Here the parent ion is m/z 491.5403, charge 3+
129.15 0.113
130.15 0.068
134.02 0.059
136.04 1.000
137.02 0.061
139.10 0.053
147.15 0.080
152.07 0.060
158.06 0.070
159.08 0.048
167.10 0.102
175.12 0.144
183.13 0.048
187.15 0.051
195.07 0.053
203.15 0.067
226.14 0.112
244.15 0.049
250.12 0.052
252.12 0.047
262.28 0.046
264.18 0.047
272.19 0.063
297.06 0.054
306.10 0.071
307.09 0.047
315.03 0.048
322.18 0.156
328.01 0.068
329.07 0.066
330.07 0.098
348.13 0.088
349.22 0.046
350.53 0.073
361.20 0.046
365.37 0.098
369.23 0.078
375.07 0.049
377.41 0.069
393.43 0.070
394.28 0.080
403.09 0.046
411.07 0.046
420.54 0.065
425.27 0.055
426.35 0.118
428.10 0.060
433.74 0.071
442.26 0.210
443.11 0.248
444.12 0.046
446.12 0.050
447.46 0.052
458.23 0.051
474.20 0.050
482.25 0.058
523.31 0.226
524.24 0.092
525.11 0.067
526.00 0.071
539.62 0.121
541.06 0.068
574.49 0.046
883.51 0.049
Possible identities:
  GGLS[Phospho]PPGHS[Phospho]PGPPR | 99%
Calculated monoisotopic mass: 1471.6010 Da; Precursor error: -1.3 ppm; Cleavages seen: 7 of 13; Source protein: Potassium/sodium hyperpolarization-activated cyclic nucleotide-gated channel 4 (Hcn4, O70507); Stretches of unproven order: G1-S4, G7-S9
Assignments: 175.12 = y_1 +R | 272.19 = y_2 +P | 369.23 = y_3 +P | 426.35 = y_4 +G | 523.31 = y_5 +P | 443.11 = y_8^2+ +GHS[Phospho] | 539.62 = y_10^2+ +PP | 365.37 = y_7-H3PO4^2+ | 883.51 = y_9-H3PO4 | 442.26 = y_9-H3PO4^2+ | 474.20 = b_5-H2O

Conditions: Species sampled: Mus musculus. MS/MS acquired on Orbitrap Fusion Lumos. MS2 resolution: low (0.5 m/z tolerance).